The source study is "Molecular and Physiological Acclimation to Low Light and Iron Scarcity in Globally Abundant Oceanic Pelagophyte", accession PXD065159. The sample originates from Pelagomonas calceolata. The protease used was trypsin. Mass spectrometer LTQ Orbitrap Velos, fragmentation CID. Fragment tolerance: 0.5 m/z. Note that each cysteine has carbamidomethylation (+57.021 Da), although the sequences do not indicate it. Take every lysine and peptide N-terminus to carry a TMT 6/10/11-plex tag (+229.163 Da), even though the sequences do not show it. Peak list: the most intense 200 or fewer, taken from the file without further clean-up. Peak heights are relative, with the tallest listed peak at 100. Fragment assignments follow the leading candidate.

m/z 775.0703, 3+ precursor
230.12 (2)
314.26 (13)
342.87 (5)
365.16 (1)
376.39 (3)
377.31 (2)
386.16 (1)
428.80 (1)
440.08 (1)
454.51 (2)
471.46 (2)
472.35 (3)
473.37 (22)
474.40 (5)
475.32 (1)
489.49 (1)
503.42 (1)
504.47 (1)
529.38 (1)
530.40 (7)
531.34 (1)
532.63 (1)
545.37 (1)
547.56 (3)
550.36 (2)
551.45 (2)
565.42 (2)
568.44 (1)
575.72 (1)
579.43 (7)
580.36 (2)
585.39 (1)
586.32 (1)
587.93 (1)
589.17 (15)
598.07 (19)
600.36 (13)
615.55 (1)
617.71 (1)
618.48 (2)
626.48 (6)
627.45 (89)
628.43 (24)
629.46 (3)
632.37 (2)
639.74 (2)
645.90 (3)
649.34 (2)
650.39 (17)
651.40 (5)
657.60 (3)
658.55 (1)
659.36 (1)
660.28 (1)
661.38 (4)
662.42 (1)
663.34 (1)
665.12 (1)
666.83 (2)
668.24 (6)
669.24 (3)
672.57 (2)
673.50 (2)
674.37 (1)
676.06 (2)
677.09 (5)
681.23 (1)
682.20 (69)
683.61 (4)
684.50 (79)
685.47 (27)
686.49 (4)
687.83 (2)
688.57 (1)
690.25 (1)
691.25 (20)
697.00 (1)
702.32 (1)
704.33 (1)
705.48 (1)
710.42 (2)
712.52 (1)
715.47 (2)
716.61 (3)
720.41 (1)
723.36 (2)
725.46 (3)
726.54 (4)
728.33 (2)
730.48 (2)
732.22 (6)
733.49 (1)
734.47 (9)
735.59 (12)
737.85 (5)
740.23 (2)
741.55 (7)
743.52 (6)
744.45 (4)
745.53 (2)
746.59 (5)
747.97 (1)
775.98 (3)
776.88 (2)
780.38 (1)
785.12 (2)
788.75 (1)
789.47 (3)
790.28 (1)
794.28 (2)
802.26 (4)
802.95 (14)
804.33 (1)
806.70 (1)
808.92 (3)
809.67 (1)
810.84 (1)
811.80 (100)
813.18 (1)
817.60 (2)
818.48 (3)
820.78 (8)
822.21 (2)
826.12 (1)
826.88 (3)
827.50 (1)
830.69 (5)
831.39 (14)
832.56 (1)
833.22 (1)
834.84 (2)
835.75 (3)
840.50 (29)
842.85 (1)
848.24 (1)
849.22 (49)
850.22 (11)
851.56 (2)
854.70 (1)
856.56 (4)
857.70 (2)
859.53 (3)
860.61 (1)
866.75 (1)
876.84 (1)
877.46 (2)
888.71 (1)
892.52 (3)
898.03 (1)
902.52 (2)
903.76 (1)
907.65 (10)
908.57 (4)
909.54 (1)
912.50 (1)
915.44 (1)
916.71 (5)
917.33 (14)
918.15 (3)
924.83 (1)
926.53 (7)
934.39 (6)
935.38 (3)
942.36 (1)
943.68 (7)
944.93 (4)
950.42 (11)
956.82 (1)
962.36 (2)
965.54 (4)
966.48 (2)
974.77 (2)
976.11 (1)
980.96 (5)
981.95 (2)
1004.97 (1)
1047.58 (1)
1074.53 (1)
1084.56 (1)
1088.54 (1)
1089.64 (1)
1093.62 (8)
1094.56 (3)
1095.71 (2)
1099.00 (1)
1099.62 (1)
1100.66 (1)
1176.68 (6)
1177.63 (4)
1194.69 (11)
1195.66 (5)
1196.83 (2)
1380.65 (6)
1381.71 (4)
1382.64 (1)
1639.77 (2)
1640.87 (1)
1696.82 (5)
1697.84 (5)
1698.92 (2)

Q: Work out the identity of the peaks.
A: y1 (376.39); y2 (473.37); y3 (530.40); y4 (627.45); y4 2+ (314.26); y5 (684.50); y7 (856.56); y8 (943.68); y8 2+ (472.35); y9 2+ (565.42); b3 (579.43); b4 (650.39); b8 (1093.62); b9 (1194.69); b9 2+ (598.07); b10 (1380.65); b10 2+ (691.25); b11 2+ (734.47); b14 (1696.82); b14 2+ (849.22); b4-H2O (632.37); b9-H2O 2+ (589.17); b10-H2O 2+ (682.20); b13-H2O 2+ (811.80); y2 iso1 (474.40); y3 iso1 (531.34); b3 iso1 (580.36); y4 iso1 (628.43); b4 iso1 (651.40); y5 iso1 (685.47); y7 iso1 (857.70); b8 iso1 (1094.56); b9 iso1 (1195.66); b10 iso1 (1381.71); b14 iso1 (1697.84)

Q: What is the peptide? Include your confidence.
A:
#1 FSDAISDQTWSTAGPGPK	99%

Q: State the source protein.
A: Gfo/Idh/MocA-like oxidoreductase N-terminal domain-containing protein (PCAL00307_LOCUS3694, A0A7S4E429), residues 160 to 177; number of other genes with the same peptide: 2.